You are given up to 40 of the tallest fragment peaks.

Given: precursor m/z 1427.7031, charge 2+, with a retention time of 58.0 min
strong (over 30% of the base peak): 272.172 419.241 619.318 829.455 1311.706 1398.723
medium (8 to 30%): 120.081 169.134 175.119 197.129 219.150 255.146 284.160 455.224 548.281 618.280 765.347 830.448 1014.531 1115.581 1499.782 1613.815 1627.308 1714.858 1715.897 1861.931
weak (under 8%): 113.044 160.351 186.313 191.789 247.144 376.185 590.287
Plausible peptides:
* FVEPVSGNYFTNTSPVTGQPIAEFPR (firm)
Modified residues: none | Calculated monoisotopic mass: 2853.3974 Da | Cleavages seen: 16 of 25 | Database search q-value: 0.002 | Precursor neutral mass: 2853.392 Da
Interpreted peaks: immonium F at 120.081, int. PV-CO at 169.134, y(1) at 175.119, int. PV at 197.129, a(2) at 219.150, b(2) at 247.144, y(2)-NH3 at 255.146, y(2) at 272.172, int. PVS at 284.160, b(3) at 376.185, y(3) at 419.241, b(4)-H2O at 455.224, y(4) at 548.281, y(5) at 619.318, y(7) at 829.455, y(9) at 1014.531, y(10) at 1115.581, y(12) at 1311.706, y(13) at 1398.723, y(14) at 1499.782, y(15) at 1613.815, y(16) at 1714.858, y(17) at 1861.931

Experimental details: Digestion enzyme: trypsin. Instrument: Q Exactive, HCD.